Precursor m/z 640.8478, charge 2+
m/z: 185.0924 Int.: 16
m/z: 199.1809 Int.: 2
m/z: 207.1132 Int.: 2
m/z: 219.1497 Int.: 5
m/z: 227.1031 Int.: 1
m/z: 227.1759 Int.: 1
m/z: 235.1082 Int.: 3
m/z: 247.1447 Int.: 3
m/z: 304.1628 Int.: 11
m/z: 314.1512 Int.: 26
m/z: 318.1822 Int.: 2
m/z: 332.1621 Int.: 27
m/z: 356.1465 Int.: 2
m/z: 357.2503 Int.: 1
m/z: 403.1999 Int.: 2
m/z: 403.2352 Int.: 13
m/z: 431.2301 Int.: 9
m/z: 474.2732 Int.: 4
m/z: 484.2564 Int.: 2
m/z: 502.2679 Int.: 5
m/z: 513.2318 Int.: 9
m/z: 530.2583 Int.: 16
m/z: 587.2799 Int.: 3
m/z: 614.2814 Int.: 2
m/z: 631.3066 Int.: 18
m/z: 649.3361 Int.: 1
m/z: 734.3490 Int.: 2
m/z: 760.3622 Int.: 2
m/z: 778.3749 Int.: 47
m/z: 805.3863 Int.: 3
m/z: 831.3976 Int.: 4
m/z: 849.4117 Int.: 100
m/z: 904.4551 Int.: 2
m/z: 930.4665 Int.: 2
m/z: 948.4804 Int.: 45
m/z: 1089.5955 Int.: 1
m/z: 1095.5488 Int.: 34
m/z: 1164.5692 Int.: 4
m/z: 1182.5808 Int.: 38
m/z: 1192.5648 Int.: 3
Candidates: unidentified

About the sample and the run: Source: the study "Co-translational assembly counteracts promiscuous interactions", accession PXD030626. The sample under study is from Saccharomyces cerevisiae. Enzyme: trypsin. These spectra were measured on Orbitrap Fusion Lumos. These are deconvoluted peaks, so an ion of higher charge, the precursor included, can appear at its 1+ m/z.